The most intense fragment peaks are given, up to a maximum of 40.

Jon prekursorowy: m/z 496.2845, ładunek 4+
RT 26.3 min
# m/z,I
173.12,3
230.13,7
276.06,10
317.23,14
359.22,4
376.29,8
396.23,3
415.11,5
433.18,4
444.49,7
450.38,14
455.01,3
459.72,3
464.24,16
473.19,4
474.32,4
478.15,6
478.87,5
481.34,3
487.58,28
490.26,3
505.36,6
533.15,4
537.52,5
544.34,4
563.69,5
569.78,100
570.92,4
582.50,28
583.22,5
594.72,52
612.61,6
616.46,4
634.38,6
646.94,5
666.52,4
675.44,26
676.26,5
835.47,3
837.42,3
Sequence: FQK[+229.1629]GEGK[+229.1629]DEEK[+229.1629] (0.99)
Molecular formula: C79[13C]12H147N18[15N]3O27 | Calculated monoisotopic mass: 1981.1089 Da | Precursor mass error: +0.0 ppm | Explained intensity: 45% | Source protein: KH domain-containing, RNA-binding, signal transduction-associated protein 3 (KHDRBS3, O75525) | Protein positions: 34-44 | Species: Homo sapiens | Observed mass: 1981.109 Da | Residues whose order the peaks leave open: F1-Q2, G6-D8
Peak identities: b(2) (276.06), b(3)++ (317.23), y(1)-NH3 (359.22), y(1) (376.29), b(8)+++ (450.38), y(2) (505.36), y(9)+++ (569.78), y(6)++ (582.50), y(3) (634.38), y(7)++ (646.94)

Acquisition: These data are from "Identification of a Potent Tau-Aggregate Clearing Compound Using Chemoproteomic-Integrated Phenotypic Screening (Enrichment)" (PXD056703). The sample was sourced from Homo sapiens. Sample details: strain: SH-SY5Y; material: cell lysate; extract: streptavidin enrichment of probe-labelled proteins. Enzyme: trypsin. Measured on Orbitrap Fusion Lumos (CID). MS2 resolution: low (0.5 m/z tolerance).